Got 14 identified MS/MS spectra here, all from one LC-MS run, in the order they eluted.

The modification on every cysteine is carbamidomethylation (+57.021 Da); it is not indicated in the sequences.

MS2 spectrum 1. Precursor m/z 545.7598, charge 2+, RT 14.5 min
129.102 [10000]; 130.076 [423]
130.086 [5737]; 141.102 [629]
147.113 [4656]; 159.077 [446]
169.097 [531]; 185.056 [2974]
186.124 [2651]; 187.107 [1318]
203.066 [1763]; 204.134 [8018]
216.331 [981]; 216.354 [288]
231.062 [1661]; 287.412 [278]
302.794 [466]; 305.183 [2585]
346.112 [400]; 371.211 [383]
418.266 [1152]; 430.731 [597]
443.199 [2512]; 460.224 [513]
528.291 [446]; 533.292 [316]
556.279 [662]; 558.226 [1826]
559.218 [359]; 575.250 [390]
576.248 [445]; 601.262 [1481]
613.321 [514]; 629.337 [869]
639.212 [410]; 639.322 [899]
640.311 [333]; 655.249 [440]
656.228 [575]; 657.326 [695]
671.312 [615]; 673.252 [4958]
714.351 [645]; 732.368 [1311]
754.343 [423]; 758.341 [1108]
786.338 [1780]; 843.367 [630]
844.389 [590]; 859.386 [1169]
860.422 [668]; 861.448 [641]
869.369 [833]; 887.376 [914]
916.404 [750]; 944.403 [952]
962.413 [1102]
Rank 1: DDGNRDLTGK
Posterior probability: 99%
Mass error: -0.0 ppm
Protein's organism: Planoprotostelium fungivorum
Measured neutral mass: 1089.505 Da
Peak identities:
y1-H2O: 129.10
y1-NH3: 130.09
y1: 147.11
TG internal: 159.08
y2-H2O: 186.12
y2-NH3: 187.11
a2: 203.07
y2: 204.13
b2: 231.06
y3: 305.18
y4: 418.27
y8^2: 430.73
DGNR internal: 443.20
y5: 533.29
b5: 558.23
b6-H2O: 655.25
b6-NH3: 656.23
b6: 673.25
a7: 758.34
b7: 786.34
a8: 859.39
b8-H2O: 869.37
b8: 887.38
b9: 944.40

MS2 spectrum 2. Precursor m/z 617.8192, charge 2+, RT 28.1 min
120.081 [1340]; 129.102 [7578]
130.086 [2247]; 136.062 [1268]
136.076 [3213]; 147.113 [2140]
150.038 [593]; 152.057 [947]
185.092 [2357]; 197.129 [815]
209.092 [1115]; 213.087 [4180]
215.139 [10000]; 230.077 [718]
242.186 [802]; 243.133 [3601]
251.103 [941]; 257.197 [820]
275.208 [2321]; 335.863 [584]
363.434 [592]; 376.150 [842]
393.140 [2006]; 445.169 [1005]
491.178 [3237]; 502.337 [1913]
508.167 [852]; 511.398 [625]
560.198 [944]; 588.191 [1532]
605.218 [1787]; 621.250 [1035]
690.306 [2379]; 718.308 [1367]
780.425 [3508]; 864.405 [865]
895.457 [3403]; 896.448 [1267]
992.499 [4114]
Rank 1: IEPDYDNLKK
Posterior probability: 99%
Mass error: -0.2 ppm
Protein's organism: Planoprotostelium fungivorum
Measured neutral mass: 1233.624 Da
Peak identities:
y1-H2O: 129.10
y1-NH3: 130.09
imm Y: 136.08
y1: 147.11
PD-CO internal: 185.09
PD internal: 213.09
a2: 215.14
DN internal: 230.08
LK internal: 242.19
b2: 243.13
y2-H2O: 257.20
y2: 275.21
PDY internal: 376.15
YDN internal: 393.14
PDYD internal: 491.18
y4: 502.34
DYDN internal: 508.17
PDYDN internal: 605.22
PDYDNL internal: 718.31
y6: 780.43
y7: 895.46
y8: 992.50

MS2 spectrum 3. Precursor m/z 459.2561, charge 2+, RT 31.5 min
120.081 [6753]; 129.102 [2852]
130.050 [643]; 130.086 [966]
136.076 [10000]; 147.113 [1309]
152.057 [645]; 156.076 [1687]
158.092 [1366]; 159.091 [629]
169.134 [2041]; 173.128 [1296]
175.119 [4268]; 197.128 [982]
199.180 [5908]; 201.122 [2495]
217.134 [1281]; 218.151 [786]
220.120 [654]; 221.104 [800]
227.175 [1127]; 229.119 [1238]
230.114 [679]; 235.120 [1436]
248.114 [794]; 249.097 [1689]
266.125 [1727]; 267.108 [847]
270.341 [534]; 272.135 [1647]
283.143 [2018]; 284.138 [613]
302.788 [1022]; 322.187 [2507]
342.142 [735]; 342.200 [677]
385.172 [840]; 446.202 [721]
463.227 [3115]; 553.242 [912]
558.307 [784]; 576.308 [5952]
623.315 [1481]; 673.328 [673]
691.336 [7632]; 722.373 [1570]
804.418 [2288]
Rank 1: ILDLSSNR
Posterior probability: 99%
Mass error: -0.2 ppm
Measured neutral mass: 916.498 Da
Peak identities:
y1-NH3: 158.09
y1: 175.12
a2: 199.18
b2: 227.18
y2-NH3: 272.14
b3: 342.20
y4-NH3: 446.20
y4: 463.23
y5-H2O: 558.31
y5: 576.31
y6-H2O: 673.33
y6: 691.34
y7: 804.42

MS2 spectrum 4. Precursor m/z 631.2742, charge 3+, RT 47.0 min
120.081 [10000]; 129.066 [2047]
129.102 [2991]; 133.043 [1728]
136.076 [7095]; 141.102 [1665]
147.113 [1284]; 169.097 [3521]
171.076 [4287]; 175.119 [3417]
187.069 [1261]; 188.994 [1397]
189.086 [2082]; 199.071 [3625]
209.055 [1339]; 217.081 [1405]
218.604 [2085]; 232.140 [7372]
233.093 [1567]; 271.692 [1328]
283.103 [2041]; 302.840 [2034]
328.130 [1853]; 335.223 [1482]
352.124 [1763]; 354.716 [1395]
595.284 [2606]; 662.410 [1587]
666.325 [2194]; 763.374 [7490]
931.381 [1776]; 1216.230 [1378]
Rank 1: TDYDASGSFGQPATFDGR
Posterior probability: 90%
Mass error: -0.7 ppm
Protein's organism: Planoprotostelium fungivorum
Measured neutral mass: 1890.801 Da
Peak identities:
imm F: 120.08
imm Y: 136.08
PA-CO internal: 141.10
PA internal: 169.10
y1: 175.12
a2: 189.09
b2-H2O: 199.07
b2: 217.08
y2: 232.14
y5: 595.28
y6: 666.33
y7: 763.37

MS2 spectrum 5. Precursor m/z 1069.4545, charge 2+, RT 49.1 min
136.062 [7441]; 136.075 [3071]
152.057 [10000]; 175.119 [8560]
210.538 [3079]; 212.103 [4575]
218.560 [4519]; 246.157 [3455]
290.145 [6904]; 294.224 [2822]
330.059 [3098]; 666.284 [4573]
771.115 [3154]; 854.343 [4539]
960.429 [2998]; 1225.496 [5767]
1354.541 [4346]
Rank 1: GATASNGPQEGQWGMFNDDR
Posterior probability: 90%
Mass error: +1.2 ppm
Measured neutral mass: 2136.894 Da
Peak identities:
y1: 175.12
b3-H2O: 212.10
y2: 290.15
y5: 666.28
y7: 854.34
y10: 1225.50
y11: 1354.54

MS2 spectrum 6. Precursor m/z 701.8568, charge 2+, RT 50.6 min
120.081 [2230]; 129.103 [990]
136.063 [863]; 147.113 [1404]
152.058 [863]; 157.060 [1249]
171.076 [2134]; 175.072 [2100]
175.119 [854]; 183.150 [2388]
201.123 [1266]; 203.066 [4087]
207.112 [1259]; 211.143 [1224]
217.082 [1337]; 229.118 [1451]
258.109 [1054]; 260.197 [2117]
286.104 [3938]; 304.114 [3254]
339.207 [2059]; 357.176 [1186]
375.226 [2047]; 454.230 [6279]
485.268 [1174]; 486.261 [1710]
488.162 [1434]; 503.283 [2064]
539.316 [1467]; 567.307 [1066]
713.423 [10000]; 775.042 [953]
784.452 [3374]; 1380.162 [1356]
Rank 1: SDTSDLAPLQDLK
Posterior probability: 99%
Mass error: +0.2 ppm
Protein's organism: Planoprotostelium fungivorum
Measured neutral mass: 1401.699 Da
Peak identities:
y1-H2O: 129.10
y1: 147.11
a2: 175.07
PL-CO internal: 183.15
DL-CO internal: 201.12
b2: 203.07
PL internal: 211.14
DT internal: 217.08
DL internal: 229.12
y2: 260.20
b3-H2O: 286.10
b3: 304.11
LQD internal: 357.18
y3: 375.23
PLQD internal: 454.23
y4-H2O: 485.27
y4-NH3: 486.26
b5-H2O: 488.16
y4: 503.28
y6: 713.42
y7: 784.45

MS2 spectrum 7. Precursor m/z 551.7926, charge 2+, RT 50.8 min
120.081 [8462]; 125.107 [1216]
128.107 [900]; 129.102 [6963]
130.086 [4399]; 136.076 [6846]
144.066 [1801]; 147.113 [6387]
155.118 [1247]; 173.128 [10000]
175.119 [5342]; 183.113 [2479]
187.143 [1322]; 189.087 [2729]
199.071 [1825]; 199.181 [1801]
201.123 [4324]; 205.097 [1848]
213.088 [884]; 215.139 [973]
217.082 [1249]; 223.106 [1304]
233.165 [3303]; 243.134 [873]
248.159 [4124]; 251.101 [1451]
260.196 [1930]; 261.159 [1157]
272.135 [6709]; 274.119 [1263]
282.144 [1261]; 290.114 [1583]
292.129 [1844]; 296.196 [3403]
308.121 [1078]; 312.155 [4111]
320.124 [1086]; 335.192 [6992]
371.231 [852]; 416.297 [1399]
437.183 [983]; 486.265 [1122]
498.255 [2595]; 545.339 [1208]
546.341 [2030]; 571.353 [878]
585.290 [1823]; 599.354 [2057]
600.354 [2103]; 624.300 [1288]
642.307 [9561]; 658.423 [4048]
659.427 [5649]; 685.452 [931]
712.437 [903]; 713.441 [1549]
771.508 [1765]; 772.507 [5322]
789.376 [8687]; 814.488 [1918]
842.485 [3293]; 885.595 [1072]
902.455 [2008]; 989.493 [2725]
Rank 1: LSLFGSYSTK
Posterior probability: 99%
Mass error: +0.0 ppm
Protein's organism: Planoprotostelium fungivorum
Measured neutral mass: 1101.571 Da
Peak identities:
imm F: 120.08
y1-H2O: 129.10
y1-NH3: 130.09
imm Y: 136.08
y1: 147.11
a2: 173.13
b2-H2O: 183.11
ST internal: 189.09
b2: 201.12
FG internal: 205.10
SY-CO internal: 223.11
LF-CO internal: 233.17
y2: 248.16
SY internal: 251.10
LF internal: 261.16
FGS-H2O internal: 274.12
GSY-H2O internal: 290.11
FGS internal: 292.13
b3-H2O: 296.20
GSY internal: 308.12
y3: 335.19
y4: 498.26
y5: 585.29
y6-H2O: 624.30
y6: 642.31
y7: 789.38
y8: 902.46
y9: 989.49
Another precursor seems to contribute: DTLLLELKR (2+), giving y1 175.12, b2 217.08, y3 416.30, y4 545.34, y5 658.42, y6 771.51

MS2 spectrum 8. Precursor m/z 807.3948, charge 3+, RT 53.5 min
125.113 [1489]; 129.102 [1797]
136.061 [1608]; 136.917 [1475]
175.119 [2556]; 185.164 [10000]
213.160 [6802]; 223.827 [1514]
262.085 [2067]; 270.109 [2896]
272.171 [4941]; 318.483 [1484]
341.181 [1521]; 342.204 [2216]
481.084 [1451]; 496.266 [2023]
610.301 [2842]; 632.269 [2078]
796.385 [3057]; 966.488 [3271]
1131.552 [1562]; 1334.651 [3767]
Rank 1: LVEINM[+15.9949]AGNQPGDVGLWNSHPR
Posterior probability: 90%
Mass error: -3.2 ppm
Protein's organism: Planoprotostelium fungivorum
Measured neutral mass: 2419.163 Da
Peak identities:
y1: 175.12
a2: 185.16
b2: 213.16
NM[+15.9949] internal: 262.09
PGD internal: 270.11
y2: 272.17
b3: 342.20
y4: 496.27
y5: 610.30
y6: 796.39
y8: 966.49
y12: 1334.65

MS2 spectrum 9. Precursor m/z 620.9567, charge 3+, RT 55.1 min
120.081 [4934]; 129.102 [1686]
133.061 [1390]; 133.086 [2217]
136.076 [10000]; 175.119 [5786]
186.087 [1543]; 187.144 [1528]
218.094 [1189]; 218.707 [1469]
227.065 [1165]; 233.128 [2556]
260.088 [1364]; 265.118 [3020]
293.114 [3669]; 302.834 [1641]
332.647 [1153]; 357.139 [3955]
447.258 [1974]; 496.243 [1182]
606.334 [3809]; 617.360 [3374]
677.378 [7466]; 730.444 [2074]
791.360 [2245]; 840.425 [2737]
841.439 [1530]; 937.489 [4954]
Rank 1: YEFPSGDQPYAGQFVR
Posterior probability: 90%
Mass error: +0.2 ppm
Protein's organism: Planoprotostelium fungivorum
Measured neutral mass: 1859.848 Da
Peak identities:
imm F: 120.08
imm Y: 136.08
y1: 175.12
GQ internal: 186.09
SGD internal: 260.09
a2: 265.12
b2: 293.11
PSGD internal: 357.14
y5: 606.33
y6: 677.38
y7: 840.43
y8: 937.49

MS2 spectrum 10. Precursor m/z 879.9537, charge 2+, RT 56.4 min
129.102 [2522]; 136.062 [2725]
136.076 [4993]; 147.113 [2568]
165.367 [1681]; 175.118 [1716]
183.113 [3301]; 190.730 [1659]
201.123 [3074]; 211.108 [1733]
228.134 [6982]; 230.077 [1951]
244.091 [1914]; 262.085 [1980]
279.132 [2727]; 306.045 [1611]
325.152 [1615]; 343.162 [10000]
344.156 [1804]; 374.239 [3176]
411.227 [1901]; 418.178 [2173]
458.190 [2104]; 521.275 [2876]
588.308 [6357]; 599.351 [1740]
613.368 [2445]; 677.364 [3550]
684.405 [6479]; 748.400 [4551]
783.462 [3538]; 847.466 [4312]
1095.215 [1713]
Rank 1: LNDLDQNVVAGVM[+15.9949]NLK
Posterior probability: 99%
Mass error: -3.0 ppm
Protein's organism: Planoprotostelium fungivorum
Measured neutral mass: 1757.893 Da
Peak identities:
y1-H2O: 129.10
y1: 147.11
b2-NH3: 211.11
b2: 228.13
b3-H2O: 325.15
b3: 343.16
y3: 374.24
GVM[+15.9949]N internal: 418.18
NDLD internal: 458.19
y4: 521.28
y6-CH4SO: 613.37
y6: 677.36
y7-CH4SO: 684.41
y7: 748.40
y8: 847.47

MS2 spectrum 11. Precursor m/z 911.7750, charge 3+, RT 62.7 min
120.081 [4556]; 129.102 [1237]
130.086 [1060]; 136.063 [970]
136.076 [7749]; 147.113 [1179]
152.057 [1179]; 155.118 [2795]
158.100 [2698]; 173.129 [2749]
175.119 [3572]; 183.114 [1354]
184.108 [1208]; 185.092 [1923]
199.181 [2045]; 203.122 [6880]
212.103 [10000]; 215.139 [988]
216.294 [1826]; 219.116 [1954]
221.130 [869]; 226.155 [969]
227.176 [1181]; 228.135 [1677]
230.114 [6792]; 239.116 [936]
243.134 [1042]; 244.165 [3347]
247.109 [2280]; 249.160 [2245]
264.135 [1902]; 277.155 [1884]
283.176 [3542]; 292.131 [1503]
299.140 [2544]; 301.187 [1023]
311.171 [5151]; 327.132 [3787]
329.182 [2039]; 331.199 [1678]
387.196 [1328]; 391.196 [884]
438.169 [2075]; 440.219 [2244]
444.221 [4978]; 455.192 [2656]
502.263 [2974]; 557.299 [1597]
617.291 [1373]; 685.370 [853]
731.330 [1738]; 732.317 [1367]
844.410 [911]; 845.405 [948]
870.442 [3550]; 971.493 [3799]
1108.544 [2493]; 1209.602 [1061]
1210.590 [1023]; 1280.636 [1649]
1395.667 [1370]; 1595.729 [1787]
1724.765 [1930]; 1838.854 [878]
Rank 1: GATVQYYLIEAEDATHTGQQIGPDR
Posterior probability: 99%
Mass error: -0.4 ppm
Protein's organism: Planoprotostelium fungivorum
Measured neutral mass: 2732.303 Da
Peak identities:
imm Y: 136.08
y1: 175.12
LI-CO internal: 199.18
b3-H2O: 212.10
IE-CO internal: 215.14
LI internal: 227.18
VQ internal: 228.14
b3: 230.11
TH internal: 239.12
IE internal: 243.13
YL-CO internal: 249.16
QY-CO internal: 264.14
YL internal: 277.16
QY internal: 292.13
YY-CO internal: 299.14
a4: 301.19
b4-H2O: 311.17
YY internal: 327.13
b4: 329.18
y3: 387.20
VQY internal: 391.20
b5-NH3: 440.22
y4: 444.22
QYY internal: 455.19
y5: 557.30
y6: 685.37
y8: 870.44
y9: 971.49
y10: 1108.54
b11: 1209.60
y12: 1280.64
y13: 1395.67
y15: 1595.73
y16: 1724.77

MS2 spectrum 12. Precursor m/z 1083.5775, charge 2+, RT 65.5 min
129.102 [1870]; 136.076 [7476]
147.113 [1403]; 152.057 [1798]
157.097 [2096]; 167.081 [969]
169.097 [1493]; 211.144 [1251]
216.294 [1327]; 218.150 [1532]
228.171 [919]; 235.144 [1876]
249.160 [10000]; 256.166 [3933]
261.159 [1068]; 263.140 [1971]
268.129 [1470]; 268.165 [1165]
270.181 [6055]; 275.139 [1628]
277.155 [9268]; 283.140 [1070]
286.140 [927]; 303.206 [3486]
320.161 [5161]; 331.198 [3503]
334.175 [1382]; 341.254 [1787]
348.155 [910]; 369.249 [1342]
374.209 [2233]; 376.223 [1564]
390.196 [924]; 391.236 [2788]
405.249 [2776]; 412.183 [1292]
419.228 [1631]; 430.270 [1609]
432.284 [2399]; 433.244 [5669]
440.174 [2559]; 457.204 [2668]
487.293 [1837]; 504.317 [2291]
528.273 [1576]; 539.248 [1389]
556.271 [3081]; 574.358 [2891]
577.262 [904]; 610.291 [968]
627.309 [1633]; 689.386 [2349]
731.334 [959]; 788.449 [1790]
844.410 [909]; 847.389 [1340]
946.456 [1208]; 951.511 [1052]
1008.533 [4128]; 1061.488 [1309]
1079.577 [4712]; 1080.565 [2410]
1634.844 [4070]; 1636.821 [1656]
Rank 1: LYVGVPSTGNVAGYVDAATLAK
Posterior probability: 99%
Mass error: +1.7 ppm
Protein's organism: Candida parapsilosis
Measured neutral mass: 2165.140 Da
Peak identities:
y1-H2O: 129.10
imm Y: 136.08
y1: 147.11
y2: 218.15
a2: 249.16
VGV internal: 256.17
PST-H2O internal: 268.13
b2: 277.16
PST internal: 286.14
YVG internal: 320.16
b3: 376.22
a4: 405.25
YVGV internal: 419.23
y4: 432.28
b4: 433.24
PSTGN internal: 457.20
PSTGNV internal: 556.27
y6: 574.36
y7: 689.39
y8: 788.45
y9: 951.51
y10: 1008.53
y11: 1079.58
y17: 1634.84

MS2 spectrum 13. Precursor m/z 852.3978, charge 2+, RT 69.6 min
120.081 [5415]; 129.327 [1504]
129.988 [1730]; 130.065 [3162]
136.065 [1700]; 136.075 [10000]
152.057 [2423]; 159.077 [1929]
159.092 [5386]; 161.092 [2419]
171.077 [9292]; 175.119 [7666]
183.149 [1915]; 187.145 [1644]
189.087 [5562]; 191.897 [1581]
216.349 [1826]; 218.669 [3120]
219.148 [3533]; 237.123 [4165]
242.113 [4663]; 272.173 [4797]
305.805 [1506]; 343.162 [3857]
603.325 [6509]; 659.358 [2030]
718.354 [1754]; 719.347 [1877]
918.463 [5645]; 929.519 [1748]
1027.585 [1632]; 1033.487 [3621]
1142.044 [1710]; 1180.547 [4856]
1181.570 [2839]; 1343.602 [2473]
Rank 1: STATYFDSLDWIER
Posterior probability: 99%
Mass error: -1.7 ppm
Protein's organism: Planoprotostelium fungivorum
Measured neutral mass: 1702.781 Da
Peak identities:
imm F: 120.08
imm Y: 136.08
imm W: 159.09
a2: 161.09
b2-H2O: 171.08
y1: 175.12
b2: 189.09
b3-H2O: 242.11
b4-H2O: 343.16
y4: 603.33
y5: 718.35
y7: 918.46
y8: 1033.49
y9: 1180.55
y10: 1343.60

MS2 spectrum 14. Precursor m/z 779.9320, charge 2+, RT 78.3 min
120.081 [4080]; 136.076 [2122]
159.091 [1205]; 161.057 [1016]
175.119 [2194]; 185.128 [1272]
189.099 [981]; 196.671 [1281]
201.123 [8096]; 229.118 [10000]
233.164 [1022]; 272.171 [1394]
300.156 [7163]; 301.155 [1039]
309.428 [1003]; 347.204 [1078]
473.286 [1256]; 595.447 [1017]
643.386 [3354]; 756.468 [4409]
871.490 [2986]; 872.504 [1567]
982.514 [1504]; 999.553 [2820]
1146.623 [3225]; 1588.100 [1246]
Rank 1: DIALFQDLGINAIR
Posterior probability: 99%
Mass error: -1.3 ppm
Protein's organism: Planoprotostelium fungivorum
Measured neutral mass: 1557.849 Da
Peak identities:
imm F: 120.08
y1: 175.12
IA internal: 185.13
a2: 201.12
b2: 229.12
b3: 300.16
y4: 473.29
y6: 643.39
y7: 756.47
y8: 871.49
y9-NH3: 982.51
y9: 999.55
y10: 1146.62

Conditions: The study's record names Lodderomyces parapsilosis and Planoprotostelium fungivorum. Enzymatic digestion was performed using trypsin. Spectra from Q Exactive HF.